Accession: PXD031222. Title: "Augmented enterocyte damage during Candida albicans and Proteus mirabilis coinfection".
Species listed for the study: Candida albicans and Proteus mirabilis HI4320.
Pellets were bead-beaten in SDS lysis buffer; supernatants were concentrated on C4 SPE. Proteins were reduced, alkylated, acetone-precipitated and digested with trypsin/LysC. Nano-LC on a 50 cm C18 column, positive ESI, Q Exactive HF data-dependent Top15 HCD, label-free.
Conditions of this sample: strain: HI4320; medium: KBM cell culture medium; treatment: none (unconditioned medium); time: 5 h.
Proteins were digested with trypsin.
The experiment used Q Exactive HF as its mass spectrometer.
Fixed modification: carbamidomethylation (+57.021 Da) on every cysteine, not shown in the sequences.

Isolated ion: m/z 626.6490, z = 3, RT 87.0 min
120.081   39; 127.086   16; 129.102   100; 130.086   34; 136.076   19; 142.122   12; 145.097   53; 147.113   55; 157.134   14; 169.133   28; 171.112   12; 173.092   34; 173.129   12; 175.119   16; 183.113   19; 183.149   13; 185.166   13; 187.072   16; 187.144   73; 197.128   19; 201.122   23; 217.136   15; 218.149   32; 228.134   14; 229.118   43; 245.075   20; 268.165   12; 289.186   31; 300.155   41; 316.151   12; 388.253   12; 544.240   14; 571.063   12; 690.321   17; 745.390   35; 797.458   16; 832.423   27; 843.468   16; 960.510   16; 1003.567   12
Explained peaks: 147.113 y1 +K | 218.149 y2 +A | 289.186 y3 +A | 145.097 y3²⁺ | 388.253 y4 +V | 745.390 y7 +PEM | 832.423 y8 +S | 960.510 y9 +K | 173.092 b2 +AT | 129.102 y1-H2O | 130.086 y1-NH3 | 201.122 y2-NH3 | 268.165 b3-H2O | 300.155 LDA internal | 316.151 LDS internal
Best candidate: ATLDALDSMKSPEMVAAK
Match confidence: 90%
Molecular formula: C79H136N20O28S2
Bonds covered: 8 of 17
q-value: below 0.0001
Source protein: Small ribosomal subunit protein uS5 (rpsE, B4F1K1)
Location: 139-156
Taxon: Proteus mirabilis
Neutral mass: 1876.925 Da
Stretches of unproven order: A1-T2, L3-M9, P12-M14